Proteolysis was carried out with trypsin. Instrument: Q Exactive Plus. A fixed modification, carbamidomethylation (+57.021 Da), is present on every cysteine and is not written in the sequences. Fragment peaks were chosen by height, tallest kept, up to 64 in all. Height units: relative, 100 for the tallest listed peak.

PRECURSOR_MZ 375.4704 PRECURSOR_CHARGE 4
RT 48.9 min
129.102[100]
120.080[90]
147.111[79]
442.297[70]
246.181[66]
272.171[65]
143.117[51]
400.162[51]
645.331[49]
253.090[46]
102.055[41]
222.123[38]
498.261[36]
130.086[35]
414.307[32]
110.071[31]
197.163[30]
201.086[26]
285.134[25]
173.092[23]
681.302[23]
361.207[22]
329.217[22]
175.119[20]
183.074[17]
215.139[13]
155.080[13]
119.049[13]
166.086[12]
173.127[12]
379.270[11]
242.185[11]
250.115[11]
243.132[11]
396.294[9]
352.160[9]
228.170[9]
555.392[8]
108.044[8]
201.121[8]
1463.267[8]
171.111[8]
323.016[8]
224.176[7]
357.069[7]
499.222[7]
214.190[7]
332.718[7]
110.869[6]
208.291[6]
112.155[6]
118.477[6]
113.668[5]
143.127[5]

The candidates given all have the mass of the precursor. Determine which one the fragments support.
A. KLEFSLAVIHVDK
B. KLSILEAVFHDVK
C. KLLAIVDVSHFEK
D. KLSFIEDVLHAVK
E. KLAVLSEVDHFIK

B fits best.

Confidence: 0.99
Annotation: 147.111 y1; 246.181 y2; 361.207 y3; 498.261 y4; 645.331 y5; 242.185 b2; 329.217 b3; 442.297 b4; 555.392 b5; 129.102 y1-H2O; 130.086 y1-NH3; 228.170 y2-H2O; 224.176 b2-H2O; 214.190 a2; 414.307 a4; 352.160 HDV internal; 400.162 FHD internal; 102.055 imm(E); 110.071 imm(H); 120.080 imm(F)